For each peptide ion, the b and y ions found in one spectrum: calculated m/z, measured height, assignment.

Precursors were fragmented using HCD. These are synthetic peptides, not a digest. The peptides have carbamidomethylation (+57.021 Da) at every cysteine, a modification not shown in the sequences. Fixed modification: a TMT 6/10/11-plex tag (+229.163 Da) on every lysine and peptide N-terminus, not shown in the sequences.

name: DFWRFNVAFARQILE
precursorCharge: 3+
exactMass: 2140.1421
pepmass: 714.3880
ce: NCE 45
mz_array: [148.060, 261.145, 345.197, 417.727, 491.261, 492.266, 548.282, 597.817, 633.335, 658.388, 678.345, 706.869, 729.425, 742.388, 820.438, 834.446, 876.494, 898.983, 947.531, 1046.599, 1160.642, 1307.711]
intensity_array: [240, 240, 999, 270, 60, 849, 450, 390, 909, 110, 400, 669, 220, 350, 170, 90, 230, 130, 350, 110, 100, 90]
annotation: ["y1", "y2", "b1", "b4^2", "b5^2", "b2", "b6^2", "b7^2", "b8^2", "y5", "b3", "b9^2", "y6", "b10^2", "b11^2", "b4", "y7", "y14^2", "y8", "y9", "y10", "y11"]

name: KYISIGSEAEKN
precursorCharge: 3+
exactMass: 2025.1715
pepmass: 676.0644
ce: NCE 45
mz_array: [133.061, 294.218, 375.749, 432.291, 475.807, 490.319, 532.349, 560.860, 587.428, 604.376, 619.361, 668.897, 690.398, 704.416, 750.491, 819.441, 863.576, 906.473, 950.608, 963.494, 1063.692, 1076.578, 1120.713, 1163.611, 1207.745, 1336.788]
intensity_array: [30, 699, 999, 869, 979, 430, 130, 280, 450, 180, 190, 170, 230, 60, 250, 30, 150, 40, 130, 140, 30, 30, 30, 60, 30, 20]
annotation: ["y1", "b1^2", "b2^2", "b3^2", "b4^2", "y2", "b5^2", "b6^2", "b1", "b7^2", "y3", "b8^2", "y4", "b9^2", "b2", "y5", "b3", "y6", "b4", "y7", "b5", "y8", "b6", "y9", "b7", "b8"]

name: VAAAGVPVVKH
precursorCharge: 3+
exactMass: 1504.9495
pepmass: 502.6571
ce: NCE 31
mz_array: [156.077, 257.171, 306.705, 329.239, 356.239, 400.276, 404.766, 454.300, 471.313, 513.335, 542.350, 599.371, 612.403, 675.947, 698.440, 711.471, 808.524, 894.561]
intensity_array: [280, 50, 170, 40, 40, 30, 999, 10, 80, 240, 70, 679, 170, 180, 490, 60, 200, 30]
annotation: ["y1", "y2^2", "y3^2", "b1", "y4^2", "b2", "y5^2", "y6^2", "b3", "y2", "b4", "b5", "y3", "b10^2", "b6", "y4", "y5", "b8"]